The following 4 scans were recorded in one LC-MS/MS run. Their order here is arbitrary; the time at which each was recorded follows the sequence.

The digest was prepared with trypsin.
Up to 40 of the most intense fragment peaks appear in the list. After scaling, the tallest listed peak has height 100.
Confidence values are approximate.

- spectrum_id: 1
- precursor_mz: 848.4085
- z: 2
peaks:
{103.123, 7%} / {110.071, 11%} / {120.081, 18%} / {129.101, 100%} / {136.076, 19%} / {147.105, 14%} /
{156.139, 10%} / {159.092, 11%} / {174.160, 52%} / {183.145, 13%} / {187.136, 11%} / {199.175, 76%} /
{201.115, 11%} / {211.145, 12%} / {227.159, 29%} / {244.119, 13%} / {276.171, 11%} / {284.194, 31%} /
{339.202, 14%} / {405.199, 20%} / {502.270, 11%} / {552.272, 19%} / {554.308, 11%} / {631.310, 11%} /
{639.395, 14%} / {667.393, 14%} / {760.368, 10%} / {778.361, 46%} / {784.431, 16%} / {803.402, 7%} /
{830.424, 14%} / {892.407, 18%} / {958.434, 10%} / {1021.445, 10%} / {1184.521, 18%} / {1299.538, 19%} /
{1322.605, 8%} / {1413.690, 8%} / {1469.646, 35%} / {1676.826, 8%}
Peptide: IIGLDYENPEFKEE (prob. 0.99)
Fragment ions:
mz,ion
778.361,y6
1469.646,y12
284.194,b3
405.199,y3
552.272,y4
1299.538,y10
136.076,imm Y
1184.521,y9
120.081,imm F
892.407,y7
502.270,internal PEFK
631.310,internal PEFKE
1021.445,y8
tR = 43.2 min

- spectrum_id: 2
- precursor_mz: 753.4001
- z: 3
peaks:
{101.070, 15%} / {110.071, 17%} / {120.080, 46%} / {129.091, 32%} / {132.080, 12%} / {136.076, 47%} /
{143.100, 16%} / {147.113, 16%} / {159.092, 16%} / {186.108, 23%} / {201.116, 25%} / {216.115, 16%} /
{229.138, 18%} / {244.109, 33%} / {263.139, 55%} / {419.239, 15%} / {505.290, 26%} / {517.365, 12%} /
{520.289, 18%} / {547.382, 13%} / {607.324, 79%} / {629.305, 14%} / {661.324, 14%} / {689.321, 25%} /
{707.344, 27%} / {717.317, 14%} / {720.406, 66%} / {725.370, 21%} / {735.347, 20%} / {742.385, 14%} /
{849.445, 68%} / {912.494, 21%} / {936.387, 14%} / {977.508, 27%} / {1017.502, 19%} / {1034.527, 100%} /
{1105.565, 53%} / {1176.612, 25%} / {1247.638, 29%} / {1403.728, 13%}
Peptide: GWGQSIIIGVAAAGQEISTRPF (prob. 0.99)
Fragment ions:
mz,ion
1034.527,y9
607.324,y5
849.445,y7
720.406,y6
263.139,y2
1105.565,y10
120.080,imm F
244.109,b2
1247.638,y12
977.508,y8
1176.612,y11
912.494,b9
725.370,b7-NH3
1017.502,y9-NH3
520.289,y4
216.115,a2
159.092,imm W
101.070,imm Q
419.239,y3
742.385,b7
629.305,b6
1403.728,y14
tR = 80.3 min

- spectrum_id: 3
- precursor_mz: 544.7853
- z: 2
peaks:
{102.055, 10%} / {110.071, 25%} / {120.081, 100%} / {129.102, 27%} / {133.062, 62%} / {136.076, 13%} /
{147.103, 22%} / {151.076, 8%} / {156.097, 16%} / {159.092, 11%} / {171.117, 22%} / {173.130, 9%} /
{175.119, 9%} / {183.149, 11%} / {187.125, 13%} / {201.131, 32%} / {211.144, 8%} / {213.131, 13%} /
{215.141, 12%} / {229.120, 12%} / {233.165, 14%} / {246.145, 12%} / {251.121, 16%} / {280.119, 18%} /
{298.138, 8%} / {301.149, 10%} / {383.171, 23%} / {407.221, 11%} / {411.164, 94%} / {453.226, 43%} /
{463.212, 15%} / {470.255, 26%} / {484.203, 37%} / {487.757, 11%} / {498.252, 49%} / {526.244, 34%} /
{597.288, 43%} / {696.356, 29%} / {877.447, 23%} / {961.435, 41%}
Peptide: DPEAAIVFIN (prob. 0.99)
Fragment ions:
mz,ion
120.081,imm F
133.062,y1
597.288,b6
484.203,b5
696.356,b7
246.145,y2
229.120,y2-NH3
102.055,imm E
298.138,internal PEA
tR = 60.9 min

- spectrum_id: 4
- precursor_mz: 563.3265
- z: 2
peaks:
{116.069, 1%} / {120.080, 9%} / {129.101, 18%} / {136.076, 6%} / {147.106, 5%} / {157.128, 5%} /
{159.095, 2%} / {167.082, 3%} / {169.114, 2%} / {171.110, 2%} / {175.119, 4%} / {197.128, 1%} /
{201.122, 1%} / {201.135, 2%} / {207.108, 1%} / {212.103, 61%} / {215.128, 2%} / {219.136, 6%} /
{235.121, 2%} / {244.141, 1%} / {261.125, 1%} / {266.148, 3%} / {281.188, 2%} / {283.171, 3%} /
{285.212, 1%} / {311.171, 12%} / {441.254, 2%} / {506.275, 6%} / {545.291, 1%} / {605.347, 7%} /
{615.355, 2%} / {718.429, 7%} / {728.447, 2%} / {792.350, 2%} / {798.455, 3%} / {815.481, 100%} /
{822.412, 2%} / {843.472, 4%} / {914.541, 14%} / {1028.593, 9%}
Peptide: PNVPIVMVTR (prob. 0.99)
Fragment ions:
mz,ion
815.481,y7
212.103,b2
914.541,y8
311.171,b3
1028.593,y9
718.429,y6
605.347,y5
506.275,y4
175.119,y1
798.455,y7-NH3
441.254,internal PIVM
201.122,internal VT
197.128,internal VP
tR = 28.6 min